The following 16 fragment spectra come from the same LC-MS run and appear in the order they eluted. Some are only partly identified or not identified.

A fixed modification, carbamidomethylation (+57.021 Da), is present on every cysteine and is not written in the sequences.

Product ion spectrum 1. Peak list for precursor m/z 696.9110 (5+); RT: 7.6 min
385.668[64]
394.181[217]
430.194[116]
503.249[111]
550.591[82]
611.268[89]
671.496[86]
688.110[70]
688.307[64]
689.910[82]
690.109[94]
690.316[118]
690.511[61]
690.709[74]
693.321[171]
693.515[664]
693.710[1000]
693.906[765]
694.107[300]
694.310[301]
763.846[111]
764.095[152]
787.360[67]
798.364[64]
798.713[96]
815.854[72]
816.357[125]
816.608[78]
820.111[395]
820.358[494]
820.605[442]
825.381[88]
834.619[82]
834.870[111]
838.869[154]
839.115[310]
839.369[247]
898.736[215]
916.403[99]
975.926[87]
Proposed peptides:
* KGEDGKGN(+0.98)GEDGKEKGEDEKEEEDRKETGDGK (confidence 60%)
Labelled peaks: 385.67 is b8-NH3++; 394.18 is b8++; 430.19 is b4; 503.25 is y9++; 550.59 is y14+++; 611.27 is b18+++; 688.31 is y12-NH3++; 693.32 is parent-H2O^5; 693.52 is parent-NH3^5; 693.71 is parent-NH3^5 13C; 693.91 is parent-NH3^5 13C2; 694.11 is parent-NH3^5 13C3; 787.36 is b8; 798.36 is y21+++; 825.38 is y14++; 898.74 is y24+++; 916.40 is b18++; 975.93 is y17++

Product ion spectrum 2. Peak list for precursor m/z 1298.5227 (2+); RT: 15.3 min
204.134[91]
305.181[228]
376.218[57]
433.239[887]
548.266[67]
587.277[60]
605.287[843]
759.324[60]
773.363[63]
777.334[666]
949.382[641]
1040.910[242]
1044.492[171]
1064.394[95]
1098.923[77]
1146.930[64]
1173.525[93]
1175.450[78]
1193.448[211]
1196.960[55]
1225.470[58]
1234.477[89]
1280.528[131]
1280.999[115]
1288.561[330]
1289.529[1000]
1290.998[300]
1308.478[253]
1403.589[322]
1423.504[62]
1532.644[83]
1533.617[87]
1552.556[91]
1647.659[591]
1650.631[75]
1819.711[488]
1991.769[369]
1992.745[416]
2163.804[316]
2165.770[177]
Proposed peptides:
* SALEDKERDEDDEDGDGDGDGATGK (confidence 99%)
Theoretical neutral mass: 2595.0328 Da
Precursor mass error: -0.8 ppm
Share of listed intensity explained: 73%
Bonds covered: 15 of 24
Species: Homo sapiens
Labelled peaks: 204.13 is y2; 305.18 is y3; 376.22 is y4; 433.24 is y5; 548.27 is y6; 587.28 is y7-H2O; 605.29 is y7; 759.32 is y9-H2O; 773.36 is b7; 777.33 is y9; 949.38 is y11; 1040.91 is y20++; 1044.49 is b9; 1173.53 is b10; 1175.45 is y13-H2O; 1193.45 is y13; 1196.96 is b23++; 1225.47 is b24++; 1288.56 is b11; 1308.48 is y14; 1403.59 is b12; 1423.50 is y15; 1552.56 is y16; 1647.66 is b14; 1819.71 is b16; 1991.77 is b18; 2163.80 is b20

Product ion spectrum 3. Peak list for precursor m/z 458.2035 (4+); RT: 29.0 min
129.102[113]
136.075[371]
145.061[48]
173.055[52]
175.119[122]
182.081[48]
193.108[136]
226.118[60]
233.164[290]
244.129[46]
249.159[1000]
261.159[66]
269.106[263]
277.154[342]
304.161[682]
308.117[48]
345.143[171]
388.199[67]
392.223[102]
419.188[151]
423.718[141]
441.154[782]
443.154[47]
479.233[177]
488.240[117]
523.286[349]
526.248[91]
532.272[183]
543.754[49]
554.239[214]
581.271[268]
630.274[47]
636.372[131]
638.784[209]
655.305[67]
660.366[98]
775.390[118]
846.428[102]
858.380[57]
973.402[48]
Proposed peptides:
* HMGDLN(+0.98)GEEADKLDER (confidence 99%)
Theoretical neutral mass: 1828.7898 Da
Precursor mass error: -2.7 ppm
Share of listed intensity explained: 53%
Bonds covered: 12 of 15
Species: Homo sapiens
Labelled peaks: 145.06 is internal GD-CO; 173.06 is internal GD; 175.12 is y1; 244.13 is internal DK; 269.11 is b2; 304.16 is y2; 308.12 is b3-H2O; 388.20 is y6++; 419.19 is y3; 423.72 is y7++; 441.15 is b4; 479.23 is y8-H2O++; 488.24 is y8++; 532.27 is y4; 543.75 is y9-H2O++; 554.24 is b5; 581.27 is y10++; 630.27 is y11-NH3++; 638.78 is y11++; 660.37 is y5; 775.39 is y6; 846.43 is y7

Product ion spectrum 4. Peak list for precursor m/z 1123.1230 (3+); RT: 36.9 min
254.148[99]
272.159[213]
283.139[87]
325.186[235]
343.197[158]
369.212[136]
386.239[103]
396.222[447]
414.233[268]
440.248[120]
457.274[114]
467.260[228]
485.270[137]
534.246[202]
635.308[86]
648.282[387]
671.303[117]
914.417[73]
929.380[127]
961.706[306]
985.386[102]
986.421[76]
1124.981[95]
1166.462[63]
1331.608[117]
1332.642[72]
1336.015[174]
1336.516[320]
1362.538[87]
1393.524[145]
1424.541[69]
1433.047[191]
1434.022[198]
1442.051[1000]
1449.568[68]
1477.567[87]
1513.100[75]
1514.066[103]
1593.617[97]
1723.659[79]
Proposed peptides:
* SLAAAAPN(+0.98)GNSSSNSWEEGSSGSSSDEEHGGGGMR (confidence 80%)
* SLAAAAPNGN(+0.98)SSSNSWEEGSSGSSSDEEHGGGGMR (confidence 5%)
* SLAAAAPNGNSSSN(+0.98)SWEEGSSGSSSDEEHGGGGMR (confidence 5%)
These differ only in where the modification sits.
Species: Homo sapiens
Labelled peaks (best match): 254.15 is b3-H2O; 272.16 is b3; 325.19 is b4-H2O; 343.20 is b4; 386.24 is a5; 396.22 is b5-H2O; 414.23 is b5; 457.27 is a6; 467.26 is b6-H2O; 485.27 is b6; 534.25 is y6; 671.30 is y7; 929.38 is y9; 1336.02 is y27++; 1336.52 is y27++ 13C; 1362.54 is y14; 1393.52 is y28++; 1433.05 is y29-H2O++; 1442.05 is y29++; 1449.57 is y15; 1477.57 is y30++; 1513.10 is y31++; 1593.62 is y17

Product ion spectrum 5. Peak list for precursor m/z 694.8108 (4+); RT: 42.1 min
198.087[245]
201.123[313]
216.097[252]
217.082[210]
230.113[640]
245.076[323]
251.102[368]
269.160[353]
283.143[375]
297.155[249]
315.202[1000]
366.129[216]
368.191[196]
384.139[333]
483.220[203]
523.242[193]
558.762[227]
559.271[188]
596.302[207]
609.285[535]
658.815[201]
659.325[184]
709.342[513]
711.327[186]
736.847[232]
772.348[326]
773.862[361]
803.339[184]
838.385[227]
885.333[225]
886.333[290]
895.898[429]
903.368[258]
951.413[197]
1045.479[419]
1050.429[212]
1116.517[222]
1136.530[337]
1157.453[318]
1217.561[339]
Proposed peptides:
* GGTVADLDEQDEETVTAGGKEDEDPAK (confidence 90%)
Theoretical neutral mass: 2775.2206 Da
Precursor mass error: -2.4 ppm
Share of listed intensity explained: 67%
Bonds covered: 12 of 26
Species: Homo sapiens
Labelled peaks: 198.09 is b3-H2O; 201.12 is y2-NH3; 216.10 is b3; 217.08 is internal DE-CO; 230.11 is internal TAG; 245.08 is internal DE; 297.16 is b4-H2O; 315.20 is y3; 368.19 is b5-H2O; 483.22 is b6-H2O; 523.24 is y10++; 558.76 is y11++; 559.27 is y5; 596.30 is b7-H2O; 609.29 is y12++; 658.82 is y13++; 709.34 is y14++; 711.33 is b8-H2O; 773.86 is y15++; 803.34 is y7; 838.39 is y16++; 895.90 is y17++; 951.41 is y18-NH3++; 1045.48 is y10; 1116.52 is y11; 1217.56 is y12

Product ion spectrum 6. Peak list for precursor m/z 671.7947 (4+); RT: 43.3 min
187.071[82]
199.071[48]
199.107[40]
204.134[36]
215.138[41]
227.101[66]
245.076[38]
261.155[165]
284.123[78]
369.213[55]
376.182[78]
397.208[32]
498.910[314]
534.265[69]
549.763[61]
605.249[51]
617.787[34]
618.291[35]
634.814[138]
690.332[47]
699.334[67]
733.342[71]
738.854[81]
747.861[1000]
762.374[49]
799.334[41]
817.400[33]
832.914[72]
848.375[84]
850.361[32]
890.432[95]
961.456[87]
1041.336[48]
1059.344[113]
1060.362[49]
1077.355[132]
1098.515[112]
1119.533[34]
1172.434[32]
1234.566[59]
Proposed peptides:
* GEGGSEDGSEDGLPEGIHLDKNDDGGK (confidence 99%)
Theoretical neutral mass: 2683.1481 Da
Precursor mass error: +0.6 ppm
Share of listed intensity explained: 85%
Bonds covered: 15 of 26
Species: Homo sapiens
Labelled peaks: 187.07 is b2; 199.11 is internal PE-CO; 204.13 is y2; 227.10 is internal PE; 245.08 is internal ED; 261.16 is y3; 284.12 is internal PEG; 376.18 is y4; 397.21 is internal GLPE; 498.91 is y14+++; 534.27 is internal PEGIH; 549.76 is y10++; 605.25 is y6; 634.81 is y12++; 690.33 is y13-H2O++; 699.33 is y13++; 733.34 is y7; 738.85 is y14-H2O++; 747.86 is y14++; 832.91 is y16++; 848.38 is y8; 890.43 is y17++; 961.46 is y9; 1059.34 is b12-H2O; 1077.36 is b12; 1098.52 is y10; 1172.43 is b13-H2O

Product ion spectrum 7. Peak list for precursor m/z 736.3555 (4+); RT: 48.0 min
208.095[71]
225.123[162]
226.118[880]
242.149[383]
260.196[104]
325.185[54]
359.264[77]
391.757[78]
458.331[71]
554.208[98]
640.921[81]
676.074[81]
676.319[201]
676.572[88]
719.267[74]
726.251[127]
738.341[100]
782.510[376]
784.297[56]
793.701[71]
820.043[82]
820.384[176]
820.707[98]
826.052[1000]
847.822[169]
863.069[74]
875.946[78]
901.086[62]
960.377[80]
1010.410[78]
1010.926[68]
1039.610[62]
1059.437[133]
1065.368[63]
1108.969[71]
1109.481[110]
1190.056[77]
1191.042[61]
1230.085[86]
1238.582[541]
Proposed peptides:
* IQPQPPDEDGDHSDKEDEQPQVVVLK (confidence 90%)
Theoretical neutral mass: 2941.3941 Da
Precursor mass error: -0.4 ppm
Share of listed intensity explained: 65%
Bonds covered: 9 of 25
Species: Homo sapiens
Labelled peaks: 225.12 is b2-NH3; 226.12 is internal QP; 242.15 is b2; 260.20 is y2; 325.19 is internal PQV; 359.26 is y3; 391.76 is y7++; 458.33 is y4; 554.21 is internal PPDED; 782.51 is y7; 793.70 is y21+++; 826.05 is y22+++; 875.95 is y15++; 901.09 is y24+++; 1039.61 is y9; 1190.06 is y21++; 1238.58 is y22++

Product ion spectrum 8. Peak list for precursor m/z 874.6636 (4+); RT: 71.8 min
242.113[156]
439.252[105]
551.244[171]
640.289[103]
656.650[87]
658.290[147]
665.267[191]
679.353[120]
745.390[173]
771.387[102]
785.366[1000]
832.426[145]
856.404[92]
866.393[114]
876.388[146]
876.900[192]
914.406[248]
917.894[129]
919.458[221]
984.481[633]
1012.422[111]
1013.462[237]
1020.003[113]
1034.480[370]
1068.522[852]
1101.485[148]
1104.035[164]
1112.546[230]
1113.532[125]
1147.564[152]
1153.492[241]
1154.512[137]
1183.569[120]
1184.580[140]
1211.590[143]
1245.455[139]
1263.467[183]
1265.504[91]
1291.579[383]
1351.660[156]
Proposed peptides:
* STAPETAIECTQAPAPASEDEKVVVEPPEGEEK (confidence 90%)
Theoretical neutral mass: 3494.6247 Da
Precursor mass error: +0.2 ppm
Share of listed intensity explained: 46%
Bonds covered: 9 of 32
Species: Homo sapiens
Labelled peaks: 242.11 is b3-H2O; 640.29 is b7-H2O; 656.65 is y18+++; 771.39 is b8; 785.37 is y7; 914.41 is y8; 984.48 is y18++; 1013.46 is y9; 1020.00 is y19++; 1068.52 is y20++; 1104.04 is y21++; 1112.55 is y10

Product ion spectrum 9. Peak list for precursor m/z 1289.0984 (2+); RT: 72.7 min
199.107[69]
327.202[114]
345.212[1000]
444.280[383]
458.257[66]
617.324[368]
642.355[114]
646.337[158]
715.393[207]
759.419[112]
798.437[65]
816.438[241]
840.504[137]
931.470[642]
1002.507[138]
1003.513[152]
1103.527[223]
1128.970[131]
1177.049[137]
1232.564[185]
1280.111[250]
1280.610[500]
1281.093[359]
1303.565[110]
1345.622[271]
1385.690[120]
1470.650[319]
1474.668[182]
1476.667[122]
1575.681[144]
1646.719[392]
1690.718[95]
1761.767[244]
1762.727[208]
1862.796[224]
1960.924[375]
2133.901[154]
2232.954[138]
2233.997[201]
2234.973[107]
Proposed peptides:
* SKLESGLTN(+0.98)GDEPMDQDLSDVPTK (confidence 90%)
Theoretical neutral mass: 2576.1800 Da
Precursor mass error: +0.9 ppm
Share of listed intensity explained: 68%
Bonds covered: 11 of 23
Species: Homo sapiens
Labelled peaks: 199.11 is b2-NH3; 327.20 is y3-H2O; 345.21 is y3; 444.28 is y4; 458.26 is b4; 646.34 is y6; 715.39 is b7; 759.42 is y7; 798.44 is b8-H2O; 816.44 is b8; 931.47 is b9; 1002.51 is y9; 1003.51 is y9 13C; 1103.53 is b11; 1232.56 is b12; 1280.11 is parent-H2O++; 1280.61 is parent-H2O++ 13C; 1345.62 is y12; 1474.67 is y13; 1575.68 is b15; 1646.72 is y15; 1761.77 is y16; 1862.80 is y17; 2133.90 is b20; 2232.95 is b21

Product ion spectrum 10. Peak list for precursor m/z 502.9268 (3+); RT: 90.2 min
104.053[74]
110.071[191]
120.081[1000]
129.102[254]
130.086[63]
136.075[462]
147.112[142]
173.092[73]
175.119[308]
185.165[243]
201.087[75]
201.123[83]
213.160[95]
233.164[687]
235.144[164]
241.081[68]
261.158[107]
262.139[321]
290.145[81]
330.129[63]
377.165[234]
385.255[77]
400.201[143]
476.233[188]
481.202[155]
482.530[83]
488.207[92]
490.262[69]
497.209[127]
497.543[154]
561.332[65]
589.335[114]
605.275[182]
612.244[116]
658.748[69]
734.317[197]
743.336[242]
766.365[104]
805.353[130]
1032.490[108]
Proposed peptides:
* VLYVGGLAEEVDDK (confidence 99%)
Theoretical neutral mass: 1505.7613 Da
Precursor mass error: -1.8 ppm
Share of listed intensity explained: 39%
Bonds covered: 10 of 13
Species: Homo sapiens
Labelled peaks: 129.10 is y1-H2O; 130.09 is y1-NH3; 136.08 is imm. Y; 147.11 is y1; 185.17 is a2; 213.16 is b2; 262.14 is y2; 330.13 is internal AEE; 377.17 is y3; 476.23 is y4; 589.34 is b6; 605.28 is y5; 734.32 is y6; 805.35 is y7; 1032.49 is y10

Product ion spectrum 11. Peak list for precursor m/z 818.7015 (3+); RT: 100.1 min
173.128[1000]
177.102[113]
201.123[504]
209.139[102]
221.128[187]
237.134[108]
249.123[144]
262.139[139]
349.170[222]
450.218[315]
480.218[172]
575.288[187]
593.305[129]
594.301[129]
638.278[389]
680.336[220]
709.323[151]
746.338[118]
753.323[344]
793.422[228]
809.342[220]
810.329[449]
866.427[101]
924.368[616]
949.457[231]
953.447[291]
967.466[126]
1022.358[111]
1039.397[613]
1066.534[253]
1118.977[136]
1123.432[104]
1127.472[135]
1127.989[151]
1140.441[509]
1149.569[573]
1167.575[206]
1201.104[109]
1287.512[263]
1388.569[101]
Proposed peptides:
* TVINDHICLTFTDNGN(+0.98)GMTSDK (confidence 70%)
* TVINDHICLTFTDN(+0.98)GNGMTSDK (confidence 30%)
These differ only in where the modification sits.
Species: Homo sapiens
Labelled peaks (best match): 173.13 is a2; 201.12 is b2; 221.13 is internal TF-CO; 249.12 is internal TF; 262.14 is y2; 349.17 is y3; 450.22 is y4; 480.22 is internal INDH; 575.29 is b10-H2O++; 638.28 is y6; 680.34 is b6; 793.42 is b7; 810.33 is y8; 924.37 is y9; 953.45 is b8; 1022.36 is y10-NH3; 1039.40 is y10; 1066.53 is b9; 1118.98 is y20-NH3++; 1123.43 is y11-NH3; 1127.47 is y20++; 1140.44 is y11; 1149.57 is b10-H2O; 1167.58 is b10; 1287.51 is y12; 1388.57 is y13

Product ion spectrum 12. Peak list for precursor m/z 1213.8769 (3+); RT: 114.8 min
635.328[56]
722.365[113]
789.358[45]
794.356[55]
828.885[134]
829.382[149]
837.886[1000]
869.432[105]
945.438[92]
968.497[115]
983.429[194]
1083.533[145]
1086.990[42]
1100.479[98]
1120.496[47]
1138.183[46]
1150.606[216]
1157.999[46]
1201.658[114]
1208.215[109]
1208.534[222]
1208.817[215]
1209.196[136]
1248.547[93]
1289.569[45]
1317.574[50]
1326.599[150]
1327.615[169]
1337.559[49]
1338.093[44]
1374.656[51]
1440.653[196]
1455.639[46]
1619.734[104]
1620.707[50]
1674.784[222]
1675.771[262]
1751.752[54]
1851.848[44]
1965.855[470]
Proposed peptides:
* VMIEEEMKEEMKEDVDPHNGADDVFSSSGSLGK (confidence 90%)
Theoretical neutral mass: 3638.6062 Da
Precursor mass error: +0.7 ppm
Share of listed intensity explained: 62%
Bonds covered: 11 of 32
Species: Homo sapiens
Labelled peaks: 635.33 is y7; 722.37 is y8; 789.36 is y16++; 828.89 is y17-H2O++; 829.38 is y17-NH3++; 837.89 is y17++; 869.43 is y9; 968.50 is y10; 983.43 is b16++; 1083.53 is y11; 1100.48 is b18++; 1208.22 is parent-NH3+++; 1248.55 is b10; 1326.60 is y14; 1440.65 is y15; 1674.78 is y17; 1751.75 is b14; 1965.86 is b16

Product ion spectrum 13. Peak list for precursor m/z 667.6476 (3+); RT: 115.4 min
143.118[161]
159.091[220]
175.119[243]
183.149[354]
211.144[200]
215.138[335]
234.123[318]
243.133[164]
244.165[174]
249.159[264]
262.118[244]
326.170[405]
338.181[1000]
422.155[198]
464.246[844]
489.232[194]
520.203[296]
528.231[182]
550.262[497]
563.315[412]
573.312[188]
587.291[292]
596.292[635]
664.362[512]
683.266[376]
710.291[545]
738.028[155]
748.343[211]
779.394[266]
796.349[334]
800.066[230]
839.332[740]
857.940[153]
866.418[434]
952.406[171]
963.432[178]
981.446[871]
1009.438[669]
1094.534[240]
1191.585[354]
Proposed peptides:
* ELYTLDGTVGIECPDYR (confidence 99%)
Theoretical neutral mass: 1999.9197 Da
Precursor mass error: +0.6 ppm
Share of listed intensity explained: 31%
Bonds covered: 7 of 16
Species: Homo sapiens
Labelled peaks: 175.12 is y1; 215.14 is a2; 243.13 is b2; 338.18 is y2; 489.23 is b4-H2O; 550.26 is y4; 710.29 is y5; 839.33 is y6; 1009.44 is y8

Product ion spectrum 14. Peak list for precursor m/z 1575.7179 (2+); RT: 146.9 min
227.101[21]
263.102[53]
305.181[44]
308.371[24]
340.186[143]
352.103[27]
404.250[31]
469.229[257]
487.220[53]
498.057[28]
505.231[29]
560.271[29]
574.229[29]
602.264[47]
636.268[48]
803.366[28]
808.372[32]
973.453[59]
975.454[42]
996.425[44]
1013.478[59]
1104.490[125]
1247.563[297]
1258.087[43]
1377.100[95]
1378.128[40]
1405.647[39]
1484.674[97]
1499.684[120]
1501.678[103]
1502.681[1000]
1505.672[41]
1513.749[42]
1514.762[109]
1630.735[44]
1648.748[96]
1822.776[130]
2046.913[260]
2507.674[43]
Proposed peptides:
* ELFDMPLEEPSSSSVPSAPEEEEETVASK (confidence 90%)
Theoretical neutral mass: 3149.4122 Da
Precursor mass error: +2.9 ppm
Share of listed intensity explained: 71%
Bonds covered: 9 of 28
Species: Homo sapiens
Labelled peaks: 227.10 is internal EP; 263.10 is internal FD; 305.18 is y3; 340.19 is internal PLE; 404.25 is y4; 469.23 is internal PLEE; 487.22 is b4-H2O; 505.23 is b4; 636.27 is b5; 975.45 is b8; 1104.49 is b9; 1247.56 is y11; 1258.09 is y24++; 1405.65 is y13; 1484.67 is y14-H2O; 1502.68 is y14; 1630.74 is b15-H2O; 1648.75 is b15; 2046.91 is y20

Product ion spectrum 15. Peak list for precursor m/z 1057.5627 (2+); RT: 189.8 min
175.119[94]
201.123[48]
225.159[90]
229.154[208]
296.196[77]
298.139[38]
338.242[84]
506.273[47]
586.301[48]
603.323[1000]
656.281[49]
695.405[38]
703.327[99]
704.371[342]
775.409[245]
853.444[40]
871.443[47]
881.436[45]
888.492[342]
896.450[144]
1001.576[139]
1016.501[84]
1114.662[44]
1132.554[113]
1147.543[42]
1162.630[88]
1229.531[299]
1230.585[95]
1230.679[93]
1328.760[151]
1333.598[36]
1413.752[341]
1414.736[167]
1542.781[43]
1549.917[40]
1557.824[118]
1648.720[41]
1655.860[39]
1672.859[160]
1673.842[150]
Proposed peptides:
* LSIQDNN(+0.98)VDLILATPPFSR (confidence 60%)
* LSIQDN(+0.98)NVDLILATPPFSR (confidence 35%)
These differ only in where the modification sits.
Labelled peaks (best match): 175.12 is y1; 201.12 is b2; 296.20 is b3-H2O; 506.27 is y4; 586.30 is y5-NH3; 603.32 is y5; 704.37 is y6; 775.41 is y7; 888.49 is y8; 1001.58 is y9; 1114.66 is y10; 1328.76 is y12; 1557.82 is y14; 1672.86 is y15

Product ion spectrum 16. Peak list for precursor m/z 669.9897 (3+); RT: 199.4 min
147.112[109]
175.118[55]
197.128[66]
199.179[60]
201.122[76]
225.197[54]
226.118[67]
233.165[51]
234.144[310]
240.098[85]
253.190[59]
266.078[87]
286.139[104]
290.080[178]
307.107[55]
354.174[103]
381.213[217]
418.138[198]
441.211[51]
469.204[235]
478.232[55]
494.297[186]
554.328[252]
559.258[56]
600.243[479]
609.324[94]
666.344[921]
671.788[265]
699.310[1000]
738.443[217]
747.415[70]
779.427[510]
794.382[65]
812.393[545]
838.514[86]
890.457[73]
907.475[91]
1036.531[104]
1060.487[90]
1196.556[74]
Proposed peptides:
* DPQGAMVICEQLGDLFSK (confidence 99%)
Theoretical neutral mass: 2006.9441 Da
Precursor mass error: +1.6 ppm
Share of listed intensity explained: 75%
Bonds covered: 12 of 17
Species: Homo sapiens
Labelled peaks: 147.11 is y1; 226.12 is internal PQ; 234.14 is y2; 286.14 is internal LGD; 290.08 is internal CE; 354.17 is internal PQGA; 381.21 is y3; 418.14 is internal CEQ; 441.21 is a5; 469.20 is b5; 494.30 is y4; 600.24 is b6; 609.32 is y5; 666.34 is y6; 699.31 is b7; 779.43 is y7; 794.38 is b8-H2O; 812.39 is b8; 890.46 is y8-NH3; 1036.53 is y9; 1196.56 is y10

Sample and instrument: This sample is of Homo sapiens origin. Conditions of this sample: strain: K562; treatment: none (nuclear proteome); extract: nuclear extract, FASP digest; method: label-free, SAX fractionation; fraction: SAX pH 3. Digestion of the proteins employed trypsin. Fragmentation method: HCD.